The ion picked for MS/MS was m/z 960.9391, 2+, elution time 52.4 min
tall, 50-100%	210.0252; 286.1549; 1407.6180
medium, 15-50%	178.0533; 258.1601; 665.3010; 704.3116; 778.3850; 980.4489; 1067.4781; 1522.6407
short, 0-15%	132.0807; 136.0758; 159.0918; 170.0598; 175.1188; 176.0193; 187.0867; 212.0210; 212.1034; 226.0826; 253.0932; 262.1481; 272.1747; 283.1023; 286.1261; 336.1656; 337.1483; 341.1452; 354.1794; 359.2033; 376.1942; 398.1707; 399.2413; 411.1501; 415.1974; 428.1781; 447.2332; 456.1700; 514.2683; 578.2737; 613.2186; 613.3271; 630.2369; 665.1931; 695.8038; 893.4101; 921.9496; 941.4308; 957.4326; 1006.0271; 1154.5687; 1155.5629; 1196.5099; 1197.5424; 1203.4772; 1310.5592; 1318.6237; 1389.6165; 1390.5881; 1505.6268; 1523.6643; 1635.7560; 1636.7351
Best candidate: VWLDPNESSDISMANSR
Confidence: 99%
Theoretical neutral mass: 1919.8683 Da; Measured neutral mass: 1919.864 Da; Residues the ladder does not order: V1-W2
Fragment matches:
175.1188 → y1
262.1481 → y2
376.1942 → y3
447.2332 → y4
578.2737 → y5
665.3010 → y6
778.3850 → y7
893.4101 → y8
980.4489 → y9
1067.4781 → y10
1196.5099 → y11
1310.5592 → y12
1407.6180 → y13
704.3116 → y13++
1522.6407 → y14
1635.7560 → y15
286.1549 → b2
399.2413 → b3
514.2683 → b4
941.4308 → b8
1389.6165 → y13-H2O
1390.5881 → y13-NH3
695.8038 → y13-NH3++
1505.6268 → y14-NH3
258.1601 → a2
212.1034 → PN internal
341.1452 → PNE internal
415.1974 → WLD internal
428.1781 → PNES internal
456.1700 → DPNE internal
630.2369 → PNESSD internal
159.0918 → imm W

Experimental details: The sample was taken from Arabidopsis thaliana. Experimental condition: strain: Col-0; material: seedlings; time: 2 weeks old. The protease used was trypsin. MS instrument: Q Exactive | fragmentation: HCD.